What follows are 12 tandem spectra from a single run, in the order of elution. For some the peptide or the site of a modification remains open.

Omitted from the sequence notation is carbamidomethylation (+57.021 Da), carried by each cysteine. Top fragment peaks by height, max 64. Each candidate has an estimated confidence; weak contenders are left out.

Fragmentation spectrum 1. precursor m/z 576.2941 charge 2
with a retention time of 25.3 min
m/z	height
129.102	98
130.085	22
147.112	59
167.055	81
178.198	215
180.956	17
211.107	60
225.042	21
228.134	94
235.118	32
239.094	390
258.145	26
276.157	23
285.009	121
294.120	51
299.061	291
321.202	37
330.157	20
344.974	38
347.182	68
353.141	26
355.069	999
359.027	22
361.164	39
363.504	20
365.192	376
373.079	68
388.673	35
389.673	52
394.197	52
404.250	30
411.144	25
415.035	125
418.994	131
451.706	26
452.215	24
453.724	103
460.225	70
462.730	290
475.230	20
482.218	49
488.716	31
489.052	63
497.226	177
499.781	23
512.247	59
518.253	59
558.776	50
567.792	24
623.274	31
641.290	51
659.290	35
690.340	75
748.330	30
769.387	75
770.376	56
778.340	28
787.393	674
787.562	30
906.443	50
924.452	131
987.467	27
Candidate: VQHPN(deam)GNKEK
Posterior probability: 0.45
Other possibilities: VQHPNGN(deam)KEK [0.45]
Positional isomers that this scan does not fully resolve.
Organism: Homo sapiens
Peak identities (best match): y1-H2O at 129.102 | y1-NH3 at 130.085 | y1 at 147.112 | b2-NH3 at 211.107 | b2 at 228.134 | y2-H2O at 258.145 | y2 at 276.157 | b3-H2O at 347.182 | b3 at 365.192 | y7 2+ at 394.197 | y3 at 404.250 | y8-H2O 2+ at 453.724 | y8 2+ at 462.730 | PN(deam)GNK internal at 512.247 | PN(deam)GNKE internal at 641.290 | y6 at 690.340 | b7 at 748.330 | y7-H2O at 769.387 | y7 at 787.393 | y8-H2O at 906.443 | y8 at 924.452 | b9-H2O at 987.467

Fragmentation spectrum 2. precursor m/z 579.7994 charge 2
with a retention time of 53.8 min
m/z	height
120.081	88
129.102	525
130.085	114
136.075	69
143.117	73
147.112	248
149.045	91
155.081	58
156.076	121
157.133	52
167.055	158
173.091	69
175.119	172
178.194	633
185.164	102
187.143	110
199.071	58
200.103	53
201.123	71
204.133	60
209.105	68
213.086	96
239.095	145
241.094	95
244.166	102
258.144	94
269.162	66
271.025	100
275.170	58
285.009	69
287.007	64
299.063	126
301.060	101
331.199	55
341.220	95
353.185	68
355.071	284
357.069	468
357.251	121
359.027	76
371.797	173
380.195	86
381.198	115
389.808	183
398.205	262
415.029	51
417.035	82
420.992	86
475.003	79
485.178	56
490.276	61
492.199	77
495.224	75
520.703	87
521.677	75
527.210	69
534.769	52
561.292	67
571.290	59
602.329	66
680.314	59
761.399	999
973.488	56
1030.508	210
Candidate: KGPDPSSPAFR
Posterior probability: 0.99
Modifications: none
Share of listed intensity explained: 25%
Cleavages seen: 5 of 10
Organism: Homo sapiens
Peak identities: imm(F) at 120.081 | y1 at 175.119 | b4-H2O at 380.195 | y7 2+ at 381.198 | b4 at 398.205 | y4 at 490.276 | parent-NH3 2+ at 571.290 | y7 at 761.399 | y9 at 973.488 | y10 at 1030.508

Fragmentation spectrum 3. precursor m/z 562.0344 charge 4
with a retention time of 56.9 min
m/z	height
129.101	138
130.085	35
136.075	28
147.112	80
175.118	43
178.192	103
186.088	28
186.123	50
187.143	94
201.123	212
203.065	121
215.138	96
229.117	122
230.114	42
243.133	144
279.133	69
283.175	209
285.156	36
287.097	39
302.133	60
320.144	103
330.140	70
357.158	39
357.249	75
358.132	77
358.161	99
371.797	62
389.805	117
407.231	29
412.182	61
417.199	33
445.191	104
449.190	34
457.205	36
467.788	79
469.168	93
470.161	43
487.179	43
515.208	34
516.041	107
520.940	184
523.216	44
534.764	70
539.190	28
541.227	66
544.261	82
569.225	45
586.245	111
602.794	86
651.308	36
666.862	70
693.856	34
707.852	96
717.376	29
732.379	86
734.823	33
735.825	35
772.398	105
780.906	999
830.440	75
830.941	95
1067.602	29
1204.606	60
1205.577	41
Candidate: VEGDNAVPMQHNNRPTQPLK
Posterior probability: 0.90
Modifications: none
Share of listed intensity explained: 48%
Cleavages seen: 9 of 19
Organism: Homo sapiens
Peak identities: y1-H2O at 129.101 | y1-NH3 at 130.085 | y1 at 147.112 | NA internal at 186.088 | a2 at 201.123 | b2 at 229.117 | TQ internal at 230.114 | NAV internal at 285.156 | GDN internal at 287.097 | PMQ internal at 357.158 | y3 at 357.249 | GDNA internal at 358.132 | b5 at 515.208 | y13 3+ at 520.940 | b6 at 586.245 | y11 2+ at 666.862 | y12 2+ at 732.379 | y13-NH3 2+ at 772.398 | y13 2+ at 780.906 | y14 2+ at 830.440 | y14 2+ M+1 at 830.941 | y9 at 1067.602

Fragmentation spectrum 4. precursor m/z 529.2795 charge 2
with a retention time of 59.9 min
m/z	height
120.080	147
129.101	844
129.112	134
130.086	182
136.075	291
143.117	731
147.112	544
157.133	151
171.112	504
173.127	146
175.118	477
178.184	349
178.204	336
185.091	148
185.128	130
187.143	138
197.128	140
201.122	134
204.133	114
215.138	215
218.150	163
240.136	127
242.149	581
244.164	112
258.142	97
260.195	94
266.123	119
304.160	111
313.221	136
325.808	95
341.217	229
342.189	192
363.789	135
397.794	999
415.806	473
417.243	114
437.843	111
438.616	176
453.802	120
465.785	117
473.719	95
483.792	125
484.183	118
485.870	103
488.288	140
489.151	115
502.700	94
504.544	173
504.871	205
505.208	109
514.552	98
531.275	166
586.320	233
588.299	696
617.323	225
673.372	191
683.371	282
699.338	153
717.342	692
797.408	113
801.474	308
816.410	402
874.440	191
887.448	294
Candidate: GLAVEGPSEAK
Posterior probability: 0.99
Modifications: none
Share of listed intensity explained: 42%
Cleavages seen: 7 of 10
Organism: Homo sapiens
Peak identities: y1-H2O at 129.101 | y1-NH3 at 130.086 | a2 at 143.117 | y1 at 147.112 | b2 at 171.112 | y2-NH3 at 201.122 | y2 at 218.150 | b3 at 242.149 | a4 at 313.221 | b4 at 341.217 | y5 at 531.275 | y6 at 588.299 | y7-H2O at 699.338 | y7 at 717.342 | y8 at 816.410 | y9 at 887.448

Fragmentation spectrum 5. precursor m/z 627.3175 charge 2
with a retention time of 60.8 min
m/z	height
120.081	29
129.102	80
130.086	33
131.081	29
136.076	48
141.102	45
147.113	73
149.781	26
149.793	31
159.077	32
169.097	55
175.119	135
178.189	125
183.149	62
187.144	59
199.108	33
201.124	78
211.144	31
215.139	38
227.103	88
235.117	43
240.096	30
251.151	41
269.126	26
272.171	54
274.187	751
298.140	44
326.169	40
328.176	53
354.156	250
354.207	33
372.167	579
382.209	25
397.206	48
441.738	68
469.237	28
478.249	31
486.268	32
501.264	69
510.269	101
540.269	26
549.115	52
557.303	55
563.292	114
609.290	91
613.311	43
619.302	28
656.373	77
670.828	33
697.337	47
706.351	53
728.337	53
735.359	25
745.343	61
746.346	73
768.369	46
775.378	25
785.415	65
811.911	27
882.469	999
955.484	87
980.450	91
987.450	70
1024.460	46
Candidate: AYHPEVAPDVR
Posterior probability: 0.99
Modifications: none
Share of listed intensity explained: 67%
Cleavages seen: 8 of 10
Organism: Homo sapiens
Peak identities: imm(Y) at 136.076 | AP-CO internal at 141.102 | AP internal at 169.097 | y1 at 175.119 | PE-CO internal at 199.108 | PE internal at 227.103 | HP internal at 235.117 | y2 at 274.187 | PEV internal at 326.169 | b3-H2O at 354.156 | b3 at 372.167 | PEVA internal at 397.206 | y8 2+ at 441.738 | y4-NH3 at 469.237 | y4 at 486.268 | y9-H2O 2+ at 501.264 | y9 2+ at 510.269 | y5 at 557.303 | PEVAPD internal at 609.290 | y6 at 656.373 | b6 at 697.337 | b7 at 768.369 | y7 at 785.415 | y8 at 882.469 | b9 at 980.450

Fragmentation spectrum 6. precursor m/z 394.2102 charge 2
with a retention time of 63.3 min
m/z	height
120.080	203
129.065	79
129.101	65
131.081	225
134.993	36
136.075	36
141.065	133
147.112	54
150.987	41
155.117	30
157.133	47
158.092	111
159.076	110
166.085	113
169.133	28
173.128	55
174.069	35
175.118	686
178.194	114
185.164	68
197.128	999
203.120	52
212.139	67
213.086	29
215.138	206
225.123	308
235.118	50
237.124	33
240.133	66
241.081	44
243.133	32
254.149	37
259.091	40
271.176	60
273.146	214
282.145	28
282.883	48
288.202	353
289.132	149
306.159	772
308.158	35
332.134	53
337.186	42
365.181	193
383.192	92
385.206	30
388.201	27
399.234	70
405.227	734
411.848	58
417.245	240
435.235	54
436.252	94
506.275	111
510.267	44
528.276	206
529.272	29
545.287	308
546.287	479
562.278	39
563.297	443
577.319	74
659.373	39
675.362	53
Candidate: (pyro)-ELGTVMR
Posterior probability: 0.75
Peak identities: GT-CO internal at 131.081 | GT-H2O internal at 141.065 | y1-NH3 at 158.092 | GT internal at 159.076 | y1 at 175.118 | a2 at 197.128 | b2 at 225.123 | a3 at 254.149 | y5-H2O 2+ at 273.146 | b3 at 282.145 | y2-NH3 at 289.132 | y2 at 306.159 | b4-H2O at 365.181 | b4 at 383.192 | parent-H2O 2+ at 385.206 | y3-NH3 at 388.201 | y3 at 405.227 | y4 at 506.275 | y5-H2O at 545.287 | y5 at 563.297

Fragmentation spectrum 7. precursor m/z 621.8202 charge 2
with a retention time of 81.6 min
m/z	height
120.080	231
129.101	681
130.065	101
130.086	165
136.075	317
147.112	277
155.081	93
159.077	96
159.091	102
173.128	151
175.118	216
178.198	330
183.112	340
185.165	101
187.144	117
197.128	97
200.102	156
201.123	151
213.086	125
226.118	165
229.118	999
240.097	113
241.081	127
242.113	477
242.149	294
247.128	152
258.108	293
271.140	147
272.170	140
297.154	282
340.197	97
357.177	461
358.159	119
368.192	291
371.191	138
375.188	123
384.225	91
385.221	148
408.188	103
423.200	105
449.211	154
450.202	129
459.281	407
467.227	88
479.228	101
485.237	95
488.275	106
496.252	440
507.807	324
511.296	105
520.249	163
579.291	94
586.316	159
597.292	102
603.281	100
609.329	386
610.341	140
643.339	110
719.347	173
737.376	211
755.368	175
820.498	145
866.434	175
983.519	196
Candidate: ASTPGAAAQIQEV
Posterior probability: 0.99
Modifications: none
Share of listed intensity explained: 37%
Cleavages seen: 7 of 12
Organism: Homo sapiens
Peak identities: b2 at 159.077 | GAA internal at 200.102 | PGA internal at 226.118 | y2-H2O at 229.118 | b3-H2O at 242.113 | y2 at 247.128 | AAQ internal at 271.140 | PGAA internal at 297.154 | b4 at 357.177 | y3-NH3 at 358.159 | PGAAA internal at 368.192 | IQE internal at 371.191 | y3 at 375.188 | AAQI internal at 384.225 | b6-H2O at 467.227 | b6 at 485.237 | y4 at 488.275 | PGAAAQ internal at 496.252 | b9 at 755.368 | y10 at 983.519

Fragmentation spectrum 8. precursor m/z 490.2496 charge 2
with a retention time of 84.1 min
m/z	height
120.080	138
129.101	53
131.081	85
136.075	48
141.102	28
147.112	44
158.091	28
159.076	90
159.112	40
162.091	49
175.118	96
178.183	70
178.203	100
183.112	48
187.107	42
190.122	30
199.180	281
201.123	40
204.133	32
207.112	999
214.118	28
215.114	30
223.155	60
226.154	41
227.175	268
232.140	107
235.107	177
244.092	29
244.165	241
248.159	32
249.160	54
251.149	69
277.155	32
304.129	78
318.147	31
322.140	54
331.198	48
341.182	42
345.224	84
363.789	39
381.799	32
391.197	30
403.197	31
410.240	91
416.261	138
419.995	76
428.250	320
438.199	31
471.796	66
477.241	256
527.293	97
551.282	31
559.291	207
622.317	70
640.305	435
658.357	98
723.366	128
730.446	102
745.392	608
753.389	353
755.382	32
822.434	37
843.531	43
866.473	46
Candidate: SFSVMPSPK
Posterior probability: 0.99
Modifications: none
Share of listed intensity explained: 46%
Cleavages seen: 7 of 8
Organism: Homo sapiens
Peak identities: imm(F) at 120.080 | y1-H2O at 129.101 | y1 at 147.112 | SV-CO internal at 159.112 | SV internal at 187.107 | a2 at 207.112 | y2-H2O at 226.154 | b2 at 235.107 | y2 at 244.165 | b3-H2O at 304.129 | SVM internal at 318.147 | b3 at 322.140 | y3 at 331.198 | b4-H2O at 403.197 | y4-H2O at 410.240 | y4 at 428.250 | y5 at 559.291 | y6 at 658.357 | y7 at 745.392

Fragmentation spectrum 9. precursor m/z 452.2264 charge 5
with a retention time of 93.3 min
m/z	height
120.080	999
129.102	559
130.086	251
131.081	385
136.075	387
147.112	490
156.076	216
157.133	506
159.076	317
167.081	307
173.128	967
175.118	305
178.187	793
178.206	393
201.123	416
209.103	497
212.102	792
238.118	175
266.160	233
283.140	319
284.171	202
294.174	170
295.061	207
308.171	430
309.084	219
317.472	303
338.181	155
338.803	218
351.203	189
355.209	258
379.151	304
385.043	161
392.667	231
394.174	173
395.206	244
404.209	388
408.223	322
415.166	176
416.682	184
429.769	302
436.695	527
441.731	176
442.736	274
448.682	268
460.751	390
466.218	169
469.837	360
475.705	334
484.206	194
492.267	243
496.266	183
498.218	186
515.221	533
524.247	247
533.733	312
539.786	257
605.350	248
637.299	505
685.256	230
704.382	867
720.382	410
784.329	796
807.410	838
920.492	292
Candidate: VAHVDDM(ox)PNALSALSDLHAHK
Posterior probability: 0.99
Modifications: oxidation on M7
Share of listed intensity explained: 37%
Cleavages seen: 15 of 20
Organism: Homo sapiens
Peak identities: y1-H2O at 129.102 | y1-NH3 at 130.086 | y1 at 147.112 | y2-H2O at 266.160 | PNA internal at 283.140 | y2 at 284.171 | b3 at 308.171 | y3-NH3 at 338.181 | y3 at 355.209 | b7 2+ at 392.667 | y7-H2O 2+ at 395.206 | y7 2+ at 404.209 | y8 2+ at 460.751 | y4 at 492.267 | y9 2+ at 496.266 | b9 2+ at 498.218 | b10 2+ at 533.733 | y10 2+ at 539.786 | y5 at 605.350 | b6 at 637.299 | y6 at 720.382 | b7 at 784.329 | y7 at 807.410 | y8 at 920.492

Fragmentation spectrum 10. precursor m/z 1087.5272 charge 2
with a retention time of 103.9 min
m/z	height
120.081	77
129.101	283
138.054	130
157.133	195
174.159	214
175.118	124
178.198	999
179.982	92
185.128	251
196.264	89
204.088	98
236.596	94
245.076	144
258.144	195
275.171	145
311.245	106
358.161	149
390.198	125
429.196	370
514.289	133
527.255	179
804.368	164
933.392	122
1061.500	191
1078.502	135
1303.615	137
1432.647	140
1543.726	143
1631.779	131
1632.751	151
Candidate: ALEDLAQELEKENYHDQK picked at isotope +1
Posterior probability: 0.99
Modifications: none
Share of listed intensity explained: 58%
Cleavages seen: 11 of 17
Organism: Homo sapiens
Peak identities: y1-H2O at 129.101 | a2 at 157.133 | b2 at 185.128 | ED internal at 245.076 | y2-NH3 at 258.144 | y2 at 275.171 | LED internal at 358.161 | y3 at 390.198 | b4 at 429.196 | y4 at 527.255 | y6 at 804.368 | y7 at 933.392 | y8 at 1061.500 | parent-NH3 2+ at 1078.502 | y10 at 1303.615 | y11 at 1432.647 | y12-NH3 at 1543.726 | y13 at 1631.779

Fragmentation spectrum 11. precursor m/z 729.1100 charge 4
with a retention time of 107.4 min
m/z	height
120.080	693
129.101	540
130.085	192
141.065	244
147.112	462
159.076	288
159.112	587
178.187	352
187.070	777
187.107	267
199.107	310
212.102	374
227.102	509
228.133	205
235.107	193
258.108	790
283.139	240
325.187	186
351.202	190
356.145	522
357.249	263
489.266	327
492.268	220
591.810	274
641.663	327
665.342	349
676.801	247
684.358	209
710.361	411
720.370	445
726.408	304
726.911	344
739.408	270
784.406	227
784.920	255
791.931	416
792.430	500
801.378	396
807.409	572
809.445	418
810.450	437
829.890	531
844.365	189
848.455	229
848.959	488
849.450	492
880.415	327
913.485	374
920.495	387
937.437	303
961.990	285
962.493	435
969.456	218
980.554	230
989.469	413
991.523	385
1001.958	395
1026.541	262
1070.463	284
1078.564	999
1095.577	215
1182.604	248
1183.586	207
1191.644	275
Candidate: ADALTNAVAHVDDM(ox)PNALSALSDLHAHK
Posterior probability: 0.75
Other possibilities: ADALTNAVAHVDDMP(ox)NALSALSDLHAHK [0.10]; ADALTNAVAH(ox)VDDMPNALSALSDLHAHK [0.05]
Positional isomers that this scan does not fully resolve.
Organism: Homo sapiens
Peak identities (best match): y1-H2O at 129.101 | y1-NH3 at 130.085 | y1 at 147.112 | a2 at 159.076 | b2 at 187.070 | b3 at 258.108 | PNA internal at 283.139 | y4 at 492.268 | y6 at 720.370 | y7 at 807.409 | y8 at 920.495 | y9 at 991.523 | y10 at 1078.564 | y11 at 1191.644

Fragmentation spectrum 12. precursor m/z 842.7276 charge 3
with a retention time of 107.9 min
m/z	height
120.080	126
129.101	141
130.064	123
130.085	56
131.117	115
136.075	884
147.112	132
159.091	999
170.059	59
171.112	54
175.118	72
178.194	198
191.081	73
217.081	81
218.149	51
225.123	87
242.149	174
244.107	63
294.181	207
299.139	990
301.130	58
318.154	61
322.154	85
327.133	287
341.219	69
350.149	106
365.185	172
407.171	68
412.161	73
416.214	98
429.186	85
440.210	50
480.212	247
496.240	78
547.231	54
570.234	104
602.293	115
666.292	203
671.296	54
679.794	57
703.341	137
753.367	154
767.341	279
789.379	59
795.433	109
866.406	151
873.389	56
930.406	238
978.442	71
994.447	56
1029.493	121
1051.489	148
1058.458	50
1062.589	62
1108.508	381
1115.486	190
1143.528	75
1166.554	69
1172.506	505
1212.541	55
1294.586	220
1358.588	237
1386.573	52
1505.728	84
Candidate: IQSELGDYDPELHGVDYVSDFK
Posterior probability: 0.90
Modifications: none
Share of listed intensity explained: 24%
Cleavages seen: 9 of 21
Organism: Homo sapiens
Peak identities: imm(F) at 120.080 | y1-H2O at 129.101 | y1-NH3 at 130.085 | imm(Y) at 136.075 | y1 at 147.112 | b2-NH3 at 225.123 | b2 at 242.149 | y2 at 294.181 | b4-H2O at 440.210 | y4 at 496.240 | y13 2+ at 753.367 | y7 at 873.389 | y17 2+ at 978.442 | y9 at 1029.493 | y10 at 1166.554 | y13 at 1505.728

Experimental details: Sample: Homo sapiens. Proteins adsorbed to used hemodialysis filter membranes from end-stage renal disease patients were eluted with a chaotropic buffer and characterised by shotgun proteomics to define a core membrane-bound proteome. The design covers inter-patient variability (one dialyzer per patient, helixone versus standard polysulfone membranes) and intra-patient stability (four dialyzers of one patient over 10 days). The sample was digested using trypsin. Peptides were fragmented with HCD.